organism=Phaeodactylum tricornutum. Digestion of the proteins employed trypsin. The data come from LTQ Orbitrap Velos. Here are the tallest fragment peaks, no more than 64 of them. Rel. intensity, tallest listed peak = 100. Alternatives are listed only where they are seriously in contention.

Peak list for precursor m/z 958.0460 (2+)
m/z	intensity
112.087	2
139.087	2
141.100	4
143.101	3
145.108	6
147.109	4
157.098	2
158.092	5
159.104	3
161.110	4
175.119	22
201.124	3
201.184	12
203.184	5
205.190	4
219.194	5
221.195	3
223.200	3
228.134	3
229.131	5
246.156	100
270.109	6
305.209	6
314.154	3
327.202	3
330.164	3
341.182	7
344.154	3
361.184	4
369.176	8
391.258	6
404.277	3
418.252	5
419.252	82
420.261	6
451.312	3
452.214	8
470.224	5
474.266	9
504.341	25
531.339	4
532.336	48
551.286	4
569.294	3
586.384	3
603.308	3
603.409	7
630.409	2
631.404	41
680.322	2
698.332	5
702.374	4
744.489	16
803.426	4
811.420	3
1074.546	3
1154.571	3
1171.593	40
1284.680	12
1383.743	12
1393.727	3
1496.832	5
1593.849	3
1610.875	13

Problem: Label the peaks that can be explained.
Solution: 175.119 -> y1, 246.156 -> y2, 361.184 -> y3, 474.266 -> y4, 603.308 -> y5, 702.374 -> y6, 803.426 -> y7, 1074.546 -> y10, 1171.593 -> y11, 1284.680 -> y12, 1383.743 -> y13, 1496.832 -> y14, 419.252 -> b1, 532.336 -> b2, 631.404 -> b3, 744.489 -> b4, 158.092 -> y1-NH3, 229.131 -> y2-NH3, 344.154 -> y3-NH3, 1154.571 -> y11-NH3, 391.258 -> a1, 504.341 -> a2, 603.409 -> a3, 157.098 -> GV internal, 201.124 -> VT internal, 270.109 -> PDG internal, 330.164 -> TVE internal, 369.176 -> PDGV internal, 470.224 -> PDGVT internal, 569.294 -> PDGVTV internal, 112.087 -> Imm-R-NH3

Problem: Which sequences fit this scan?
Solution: (itraq8)-NIVIPDGVTVEIN(deam)AR
Posterior probability: 99%
Other contenders: none found

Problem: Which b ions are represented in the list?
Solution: b1, b2, b3 and b4.

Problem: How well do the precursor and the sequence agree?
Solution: Calculation gives m/z 958.0437, hence an error of +2.4 ppm.

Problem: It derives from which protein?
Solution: Large ribosomal subunit protein uL6 alpha-beta domain-containing protein (PHATRDRAFT_19025, B7FUB2), residues 9 to 23.

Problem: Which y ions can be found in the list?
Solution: y1, y2, y3, y4, y5, y6, y7, y10, y11, y12, y13 and y14.